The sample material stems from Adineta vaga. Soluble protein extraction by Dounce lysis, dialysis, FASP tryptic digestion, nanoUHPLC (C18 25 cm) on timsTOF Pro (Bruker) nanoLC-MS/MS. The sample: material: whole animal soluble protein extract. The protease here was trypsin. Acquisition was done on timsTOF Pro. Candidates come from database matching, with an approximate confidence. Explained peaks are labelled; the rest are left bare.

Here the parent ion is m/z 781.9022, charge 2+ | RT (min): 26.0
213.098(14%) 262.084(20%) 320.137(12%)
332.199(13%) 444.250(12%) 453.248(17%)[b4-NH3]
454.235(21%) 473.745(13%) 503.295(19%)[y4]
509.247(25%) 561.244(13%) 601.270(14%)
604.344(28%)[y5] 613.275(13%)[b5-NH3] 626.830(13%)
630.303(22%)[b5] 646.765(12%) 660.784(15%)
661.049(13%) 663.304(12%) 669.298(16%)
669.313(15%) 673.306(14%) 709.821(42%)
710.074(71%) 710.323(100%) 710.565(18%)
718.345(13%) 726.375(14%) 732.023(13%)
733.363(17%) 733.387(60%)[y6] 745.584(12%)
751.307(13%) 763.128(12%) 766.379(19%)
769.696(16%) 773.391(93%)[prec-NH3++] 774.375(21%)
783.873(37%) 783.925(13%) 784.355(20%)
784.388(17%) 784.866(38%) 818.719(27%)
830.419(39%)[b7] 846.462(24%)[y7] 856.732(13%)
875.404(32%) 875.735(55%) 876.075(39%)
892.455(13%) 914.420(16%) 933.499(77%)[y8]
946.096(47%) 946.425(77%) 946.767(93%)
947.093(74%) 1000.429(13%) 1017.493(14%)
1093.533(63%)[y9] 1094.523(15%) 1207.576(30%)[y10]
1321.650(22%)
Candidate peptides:
1. KNINC[Carbamidomethyl]SIETSLQR: 65%
2. KNINC[Carbamidomethyl]SIETSIQR: 30%
Observed mass: 1561.790 Da